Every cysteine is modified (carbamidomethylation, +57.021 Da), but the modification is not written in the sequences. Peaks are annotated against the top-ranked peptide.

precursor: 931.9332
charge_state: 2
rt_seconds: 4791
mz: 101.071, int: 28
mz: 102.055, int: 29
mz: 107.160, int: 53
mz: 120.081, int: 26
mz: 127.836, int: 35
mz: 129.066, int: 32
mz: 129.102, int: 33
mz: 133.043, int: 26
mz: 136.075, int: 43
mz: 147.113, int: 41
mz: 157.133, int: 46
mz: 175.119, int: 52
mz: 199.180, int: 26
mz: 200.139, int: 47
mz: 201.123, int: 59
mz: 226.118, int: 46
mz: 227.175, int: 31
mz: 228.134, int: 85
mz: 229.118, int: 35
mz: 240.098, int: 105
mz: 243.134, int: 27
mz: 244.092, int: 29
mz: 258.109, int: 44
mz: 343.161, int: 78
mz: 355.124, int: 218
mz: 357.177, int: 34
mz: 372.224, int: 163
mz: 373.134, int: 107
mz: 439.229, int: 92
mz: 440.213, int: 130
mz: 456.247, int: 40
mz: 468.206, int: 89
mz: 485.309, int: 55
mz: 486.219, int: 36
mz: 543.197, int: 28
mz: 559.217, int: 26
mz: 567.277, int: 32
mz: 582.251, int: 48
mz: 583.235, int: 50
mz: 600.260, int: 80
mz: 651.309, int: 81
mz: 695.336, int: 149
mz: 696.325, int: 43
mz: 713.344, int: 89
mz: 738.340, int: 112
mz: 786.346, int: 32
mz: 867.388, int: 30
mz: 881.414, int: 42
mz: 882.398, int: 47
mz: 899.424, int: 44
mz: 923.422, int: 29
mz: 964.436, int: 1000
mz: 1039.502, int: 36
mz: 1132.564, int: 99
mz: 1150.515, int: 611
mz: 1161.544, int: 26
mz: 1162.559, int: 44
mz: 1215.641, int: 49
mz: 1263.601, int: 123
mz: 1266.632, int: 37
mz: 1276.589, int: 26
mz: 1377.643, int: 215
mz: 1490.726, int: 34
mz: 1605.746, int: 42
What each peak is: 175.119 y1 | 439.229 y3 | 651.309 y5 | 738.340 y6 | 867.388 y7 | 964.436 y8 | 1150.515 y9 | 1263.601 y10 | 1377.643 y11 | 1490.726 y12 | 1605.746 y13 | 258.109 b2 | 373.134 b3 | 486.219 b4 | 600.260 b5 | 713.344 b6 | 899.424 b7 | 240.098 b2-18 | 355.124 b3-18 | 468.206 b4-18 | 582.251 b5-18 | 583.235 b5-17 | 695.336 b6-18 | 696.325 b6-17 | 881.414 b7-18 | 882.398 b7-17 | 102.055 a1 | 923.422 prec-17^2+ | 200.139 IN-28 internal | 201.123 DI-28 internal | 228.134 IN internal | 229.118 DI internal | 244.092 QD internal | 343.161 DIN internal | 357.177 QDI internal | 456.247 DINI internal | 101.071 immonium Q | 136.075 immonium Y
Call: EQDINIWPESPDTYR [very strong]
PTMs: none; Mass error: +1.9 ppm; Intensity explained: 77%; Bonds covered: 11 of 14; Source protein: Fe2OG dioxygenase domain-containing protein (AXG93_4689s1130, A0A176WKE4); Taxon: Marchantia polymorpha; Neutral mass: 1861.852 Da; Order taken from the database: E1-Q2, P11-D12, T13-Y14

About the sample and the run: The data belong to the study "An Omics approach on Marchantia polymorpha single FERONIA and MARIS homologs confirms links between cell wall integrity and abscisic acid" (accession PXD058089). Taxonomy: Marchantia polymorpha. Sample details: run type: fraction series; material: thallus with rhizoids; pooled conditions: Tak-1, Tak-2, Mpfer-1, Mpmri-1; extract: strong cation exchange fractionation; fraction: SCX fraction 5. Proteolysis: trypsin. MS instrument: Q Exactive Plus | fragmentation: HCD.